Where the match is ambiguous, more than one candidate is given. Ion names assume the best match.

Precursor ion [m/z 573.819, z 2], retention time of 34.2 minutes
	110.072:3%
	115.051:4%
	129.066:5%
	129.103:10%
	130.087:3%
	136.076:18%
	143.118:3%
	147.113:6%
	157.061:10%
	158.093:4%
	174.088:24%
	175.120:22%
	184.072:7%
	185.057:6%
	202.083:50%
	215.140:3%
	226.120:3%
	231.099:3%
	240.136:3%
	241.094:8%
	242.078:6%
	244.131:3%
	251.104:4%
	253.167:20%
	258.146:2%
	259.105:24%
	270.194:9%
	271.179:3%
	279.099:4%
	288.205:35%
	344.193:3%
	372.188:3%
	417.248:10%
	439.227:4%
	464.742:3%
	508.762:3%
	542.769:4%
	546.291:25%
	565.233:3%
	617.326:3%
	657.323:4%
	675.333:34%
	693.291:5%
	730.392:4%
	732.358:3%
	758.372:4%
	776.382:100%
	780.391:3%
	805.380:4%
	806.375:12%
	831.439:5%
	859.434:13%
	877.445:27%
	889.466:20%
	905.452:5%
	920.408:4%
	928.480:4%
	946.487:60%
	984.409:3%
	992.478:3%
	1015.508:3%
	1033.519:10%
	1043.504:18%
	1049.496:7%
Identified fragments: 175.120 = y1 | 288.205 = y2 | 417.248 = y3 | 546.291 = y4 | 617.326 = y5 | 780.391 = y6 | 877.445 = y7 | 439.227 = y7++ | 270.194 = b2 | 730.392 = b6 | 859.434 = b7 | 158.093 = y1-NH3 | 271.179 = y2-NH3 | 508.762 = y8-NH3++ | 253.167 = b2-NH3 | 831.439 = a7 | 136.076 = imm(Y)
Likeliest peptide: LRPYAEELR [confident, 99%]
Elemental formula: C51H83N15O15
Share of listed intensity explained: 29%
Bonds covered: 7 of 8
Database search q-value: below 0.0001
Protein match: Apolipoprotein A-IV (APOA4, A0A6J2C0Z8)
Protein positions: 135-143
Taxon: Zalophus californianus
Residues the ladder does not order: L1-R2

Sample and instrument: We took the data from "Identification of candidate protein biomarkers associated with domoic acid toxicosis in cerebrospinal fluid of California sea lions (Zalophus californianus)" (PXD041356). Organism of origin: Zalophus californianus. Conditions of this sample: material: cerebrospinal fluid; setting: stranded animals in rehabilitation, collected post-mortem. Proteolysis was carried out with trypsin. The instrument was Orbitrap Fusion Lumos.